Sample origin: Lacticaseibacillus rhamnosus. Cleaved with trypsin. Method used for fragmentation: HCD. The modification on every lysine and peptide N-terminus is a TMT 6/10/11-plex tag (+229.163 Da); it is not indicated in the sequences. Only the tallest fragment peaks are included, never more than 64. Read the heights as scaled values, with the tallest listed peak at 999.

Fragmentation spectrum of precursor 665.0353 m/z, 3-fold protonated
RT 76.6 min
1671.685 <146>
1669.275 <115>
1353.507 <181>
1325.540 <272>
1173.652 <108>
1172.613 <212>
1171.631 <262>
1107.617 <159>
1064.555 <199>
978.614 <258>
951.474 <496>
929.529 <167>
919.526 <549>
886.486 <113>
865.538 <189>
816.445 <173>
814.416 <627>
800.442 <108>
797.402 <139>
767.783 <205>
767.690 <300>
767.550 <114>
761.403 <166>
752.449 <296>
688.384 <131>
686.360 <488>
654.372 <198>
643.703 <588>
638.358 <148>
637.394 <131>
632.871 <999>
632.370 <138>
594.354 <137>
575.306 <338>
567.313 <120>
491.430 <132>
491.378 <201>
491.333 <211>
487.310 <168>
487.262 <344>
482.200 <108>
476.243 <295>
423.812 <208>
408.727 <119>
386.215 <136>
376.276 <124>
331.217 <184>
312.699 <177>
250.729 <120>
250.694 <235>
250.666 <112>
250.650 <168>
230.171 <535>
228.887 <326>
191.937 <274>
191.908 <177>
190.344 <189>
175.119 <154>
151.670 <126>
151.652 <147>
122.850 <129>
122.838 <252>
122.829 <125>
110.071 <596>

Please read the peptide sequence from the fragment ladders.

The neutral mass is 1992.084 Da for the 3+ precursor at m/z 665.0353.

The y ions, taken from the C-terminus, build up from water plus a proton (19.018):
y1 175.119: +156.101 = R
y3 386.215: +211.096 = a mass that would fit N + P
y4 487.262: +101.047 = T
y6 686.360: +199.098 = a mass that would fit A + Q
y7 814.416: +128.056 = Q
y8 951.474: +137.058 = H
y9 1064.555: +113.081 = L/I
The whole peptide (MH+) lies 928.54 above the last y ion, matching unidentified residues

The b series goes from the N-terminus, and its starting value is a proton (1.007):
b1 331.217: +330.210 = T with the terminal +229.16
b3 575.306: +244.089 = a mass that would fit D + E, or M(+15.99) + P
b4 688.384: +113.078 = L/I
b5 816.445: +128.061 = Q
b6 929.529: +113.084 = L/I

So far the sequence reads T<244.089>LQLLHQ<199.098>T<211.096>R, with masses in place of the unread parts. Mass does not tell L from I, so L stands for either.

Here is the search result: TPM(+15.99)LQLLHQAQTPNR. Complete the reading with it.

Gap 244.089 -> PM(+15.99) (244.088)
Gap 199.098 -> AQ (199.096)
Gap 211.096 -> PN (211.096)
Peptide mass: 1992.078 Da (calculated).

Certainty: confident
Assignments:
mz,ion
110.07,immonium H
175.12,y1
230.17,whole tag
331.22,b1
386.22,y3
476.24,y8^2
487.26,y4
575.31,b3
643.70,precursor-CH4SO^3
654.37,b9^2
686.36,y6
688.38,b4
752.45,b5-CH4SO
814.42,y7
816.45,b5
865.54,b6-CH4SO
929.53,b6
951.47,y8
978.61,b7-CH4SO
1064.56,y9